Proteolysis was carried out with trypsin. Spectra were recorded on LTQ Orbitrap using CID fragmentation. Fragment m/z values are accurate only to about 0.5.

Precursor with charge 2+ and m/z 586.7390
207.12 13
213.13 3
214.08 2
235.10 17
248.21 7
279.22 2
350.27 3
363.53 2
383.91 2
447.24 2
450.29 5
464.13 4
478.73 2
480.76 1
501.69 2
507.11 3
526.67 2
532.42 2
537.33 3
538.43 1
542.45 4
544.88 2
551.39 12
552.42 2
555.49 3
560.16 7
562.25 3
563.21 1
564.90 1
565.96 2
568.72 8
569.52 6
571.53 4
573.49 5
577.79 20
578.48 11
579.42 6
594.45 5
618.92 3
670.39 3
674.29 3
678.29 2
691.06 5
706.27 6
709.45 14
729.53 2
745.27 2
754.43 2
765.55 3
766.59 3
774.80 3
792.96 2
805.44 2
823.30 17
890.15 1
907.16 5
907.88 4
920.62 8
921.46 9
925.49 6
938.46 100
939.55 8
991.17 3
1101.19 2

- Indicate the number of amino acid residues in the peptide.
  Residues: 11.

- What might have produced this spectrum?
    AYDNDGSSDTK 0.99

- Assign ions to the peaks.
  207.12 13 a2
213.13 3 none
214.08 2 none
235.10 17 b2
248.21 7 y2
279.22 2 none
350.27 3 b3
363.53 2 none
383.91 2 none
447.24 2 b4-NH3
450.29 5 y4
464.13 4 b4
478.73 2 none
480.76 1 none
501.69 2 none
507.11 3 none
526.67 2 none
532.42 2 none
537.33 3 y5
538.43 1 y5 13C
542.45 4 none
544.88 2 none
551.39 12 y10++ or a5
552.42 2 none
555.49 3 none
560.16 7 none
562.25 3 b5-NH3
563.21 1 none
564.90 1 none
565.96 2 none
568.72 8 none
569.52 6 none
571.53 4 none
573.49 5 none
577.79 20 p-H2O++
578.48 11 none
579.42 6 none
594.45 5 y6
618.92 3 none
670.39 3 none
674.29 3 none
678.29 2 none
691.06 5 none
706.27 6 b7-NH3
709.45 14 y7
729.53 2 none
745.27 2 none
754.43 2 none
765.55 3 none
766.59 3 none
774.80 3 none
792.96 2 none
805.44 2 none
823.30 17 y8
890.15 1 none
907.16 5 none
907.88 4 none
920.62 8 y9-H2O
921.46 9 y9-NH3
925.49 6 b9
938.46 100 y9
939.55 8 y9 13C
991.17 3 none
1101.19 2 none